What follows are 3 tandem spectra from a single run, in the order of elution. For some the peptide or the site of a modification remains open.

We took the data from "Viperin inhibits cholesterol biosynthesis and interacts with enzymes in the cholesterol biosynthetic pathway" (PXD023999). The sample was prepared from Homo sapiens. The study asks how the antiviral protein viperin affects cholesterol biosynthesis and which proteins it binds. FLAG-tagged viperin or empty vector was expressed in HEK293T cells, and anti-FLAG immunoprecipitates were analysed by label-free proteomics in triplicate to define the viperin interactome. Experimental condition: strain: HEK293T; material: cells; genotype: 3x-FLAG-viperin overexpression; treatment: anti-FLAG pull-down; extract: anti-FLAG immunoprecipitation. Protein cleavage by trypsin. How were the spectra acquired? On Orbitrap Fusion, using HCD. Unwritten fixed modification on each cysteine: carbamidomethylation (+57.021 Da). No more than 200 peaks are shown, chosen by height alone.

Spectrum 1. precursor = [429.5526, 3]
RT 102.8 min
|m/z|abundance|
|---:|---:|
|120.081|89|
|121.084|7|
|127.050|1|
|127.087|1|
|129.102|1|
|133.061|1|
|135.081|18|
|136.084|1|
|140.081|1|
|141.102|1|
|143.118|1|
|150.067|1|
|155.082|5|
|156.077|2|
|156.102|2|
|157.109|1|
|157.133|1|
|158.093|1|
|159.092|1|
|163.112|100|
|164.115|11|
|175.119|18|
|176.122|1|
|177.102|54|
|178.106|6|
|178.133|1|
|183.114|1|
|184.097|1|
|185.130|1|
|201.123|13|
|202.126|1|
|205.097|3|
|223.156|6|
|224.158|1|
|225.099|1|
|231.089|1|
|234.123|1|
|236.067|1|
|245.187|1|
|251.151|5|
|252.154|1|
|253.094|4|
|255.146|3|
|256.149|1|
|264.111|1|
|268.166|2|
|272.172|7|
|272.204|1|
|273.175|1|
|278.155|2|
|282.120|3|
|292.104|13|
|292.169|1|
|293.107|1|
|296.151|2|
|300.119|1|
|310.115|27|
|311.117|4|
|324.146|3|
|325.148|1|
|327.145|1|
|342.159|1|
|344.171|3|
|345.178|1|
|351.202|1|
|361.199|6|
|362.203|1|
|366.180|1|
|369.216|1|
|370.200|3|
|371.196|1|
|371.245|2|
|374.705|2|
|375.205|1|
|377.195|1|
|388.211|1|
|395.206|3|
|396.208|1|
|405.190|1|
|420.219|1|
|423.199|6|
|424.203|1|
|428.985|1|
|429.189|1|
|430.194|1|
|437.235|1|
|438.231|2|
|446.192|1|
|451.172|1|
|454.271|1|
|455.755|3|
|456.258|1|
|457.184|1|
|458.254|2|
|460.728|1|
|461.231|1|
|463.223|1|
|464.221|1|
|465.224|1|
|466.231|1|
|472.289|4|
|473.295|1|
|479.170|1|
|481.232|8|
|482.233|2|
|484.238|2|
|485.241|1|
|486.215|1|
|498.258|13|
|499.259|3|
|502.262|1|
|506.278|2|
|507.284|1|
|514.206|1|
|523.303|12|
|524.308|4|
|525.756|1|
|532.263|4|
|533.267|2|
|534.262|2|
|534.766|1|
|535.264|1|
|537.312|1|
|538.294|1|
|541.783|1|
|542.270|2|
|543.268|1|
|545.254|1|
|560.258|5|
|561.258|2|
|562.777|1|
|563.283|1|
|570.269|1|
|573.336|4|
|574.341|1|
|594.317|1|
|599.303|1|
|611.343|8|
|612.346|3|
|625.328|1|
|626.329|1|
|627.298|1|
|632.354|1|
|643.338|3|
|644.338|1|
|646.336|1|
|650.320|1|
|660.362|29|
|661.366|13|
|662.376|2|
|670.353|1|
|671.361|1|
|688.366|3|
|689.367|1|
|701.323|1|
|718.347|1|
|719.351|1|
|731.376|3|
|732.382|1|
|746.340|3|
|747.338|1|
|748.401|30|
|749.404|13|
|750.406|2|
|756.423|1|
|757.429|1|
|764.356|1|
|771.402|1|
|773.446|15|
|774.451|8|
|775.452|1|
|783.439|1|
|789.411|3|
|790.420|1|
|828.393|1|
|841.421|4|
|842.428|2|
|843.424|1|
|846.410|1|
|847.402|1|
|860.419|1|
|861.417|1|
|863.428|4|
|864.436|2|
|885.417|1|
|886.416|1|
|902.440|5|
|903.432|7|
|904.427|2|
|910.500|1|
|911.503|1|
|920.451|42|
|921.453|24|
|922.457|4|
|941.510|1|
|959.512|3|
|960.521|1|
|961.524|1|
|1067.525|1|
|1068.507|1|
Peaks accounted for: -
Best candidate: no confident match

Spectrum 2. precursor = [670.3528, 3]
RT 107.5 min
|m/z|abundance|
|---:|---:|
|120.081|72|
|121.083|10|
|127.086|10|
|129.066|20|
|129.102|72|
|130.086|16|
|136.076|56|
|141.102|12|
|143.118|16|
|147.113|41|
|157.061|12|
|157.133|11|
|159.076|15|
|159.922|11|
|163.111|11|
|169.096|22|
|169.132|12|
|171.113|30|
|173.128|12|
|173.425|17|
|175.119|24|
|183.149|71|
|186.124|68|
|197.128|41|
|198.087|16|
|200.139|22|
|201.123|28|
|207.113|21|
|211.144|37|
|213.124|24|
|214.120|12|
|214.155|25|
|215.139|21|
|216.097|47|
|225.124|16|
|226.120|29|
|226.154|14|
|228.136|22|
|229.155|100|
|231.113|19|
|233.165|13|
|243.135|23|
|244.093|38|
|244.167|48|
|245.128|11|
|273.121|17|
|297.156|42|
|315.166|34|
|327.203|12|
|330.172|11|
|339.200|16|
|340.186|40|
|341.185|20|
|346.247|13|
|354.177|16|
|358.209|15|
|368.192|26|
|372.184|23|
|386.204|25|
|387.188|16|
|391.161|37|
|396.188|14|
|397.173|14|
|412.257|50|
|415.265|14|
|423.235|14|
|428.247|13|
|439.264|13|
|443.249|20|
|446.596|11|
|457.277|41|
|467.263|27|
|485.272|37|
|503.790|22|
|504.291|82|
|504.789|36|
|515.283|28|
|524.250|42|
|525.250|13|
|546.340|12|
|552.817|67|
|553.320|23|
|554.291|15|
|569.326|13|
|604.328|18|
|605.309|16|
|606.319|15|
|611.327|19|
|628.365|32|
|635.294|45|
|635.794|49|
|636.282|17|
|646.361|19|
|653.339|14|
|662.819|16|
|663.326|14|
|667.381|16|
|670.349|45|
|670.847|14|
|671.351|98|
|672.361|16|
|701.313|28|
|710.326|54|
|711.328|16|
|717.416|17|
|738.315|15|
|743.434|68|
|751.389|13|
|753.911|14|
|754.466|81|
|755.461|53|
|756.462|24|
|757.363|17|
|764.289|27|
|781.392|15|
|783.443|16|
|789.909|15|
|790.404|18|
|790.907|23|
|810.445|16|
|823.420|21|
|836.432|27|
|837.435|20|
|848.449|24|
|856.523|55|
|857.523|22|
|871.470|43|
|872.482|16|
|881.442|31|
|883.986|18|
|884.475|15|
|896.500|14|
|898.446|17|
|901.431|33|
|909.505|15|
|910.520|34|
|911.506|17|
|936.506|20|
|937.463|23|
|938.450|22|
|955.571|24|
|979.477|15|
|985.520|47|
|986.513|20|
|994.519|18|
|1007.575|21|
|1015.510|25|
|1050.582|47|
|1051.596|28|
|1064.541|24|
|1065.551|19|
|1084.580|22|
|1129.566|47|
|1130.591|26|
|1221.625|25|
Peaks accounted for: -
Best candidate: unassigned
Part of the spectrum fits: LGGSAVISLEGKPL [z=2] - b2 171.113, b3 228.136, y2 229.155, b4 315.166, b5 386.204, b6 485.272, y7 743.434

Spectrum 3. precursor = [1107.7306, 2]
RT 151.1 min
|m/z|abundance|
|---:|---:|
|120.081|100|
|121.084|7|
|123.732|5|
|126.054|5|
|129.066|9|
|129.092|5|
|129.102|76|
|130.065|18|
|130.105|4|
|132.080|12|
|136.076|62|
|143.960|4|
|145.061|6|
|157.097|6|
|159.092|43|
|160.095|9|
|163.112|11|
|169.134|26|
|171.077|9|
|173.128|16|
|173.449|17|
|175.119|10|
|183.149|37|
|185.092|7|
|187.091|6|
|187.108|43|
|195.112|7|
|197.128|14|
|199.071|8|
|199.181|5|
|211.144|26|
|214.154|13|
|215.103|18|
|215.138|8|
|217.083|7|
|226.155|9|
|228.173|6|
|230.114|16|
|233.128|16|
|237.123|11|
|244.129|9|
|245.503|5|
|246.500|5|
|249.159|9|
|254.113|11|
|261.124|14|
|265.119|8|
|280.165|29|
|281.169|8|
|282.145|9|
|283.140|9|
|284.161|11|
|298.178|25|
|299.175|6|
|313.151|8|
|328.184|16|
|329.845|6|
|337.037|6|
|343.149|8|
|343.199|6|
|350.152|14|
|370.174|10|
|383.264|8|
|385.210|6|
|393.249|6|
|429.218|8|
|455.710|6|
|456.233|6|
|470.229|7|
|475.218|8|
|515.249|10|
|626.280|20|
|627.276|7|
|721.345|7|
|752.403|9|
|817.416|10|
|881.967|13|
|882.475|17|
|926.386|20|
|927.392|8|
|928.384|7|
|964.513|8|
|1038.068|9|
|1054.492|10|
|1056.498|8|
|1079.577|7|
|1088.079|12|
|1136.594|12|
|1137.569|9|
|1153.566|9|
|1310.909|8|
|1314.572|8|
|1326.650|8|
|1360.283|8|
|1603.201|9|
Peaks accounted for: -
Best candidate: unassigned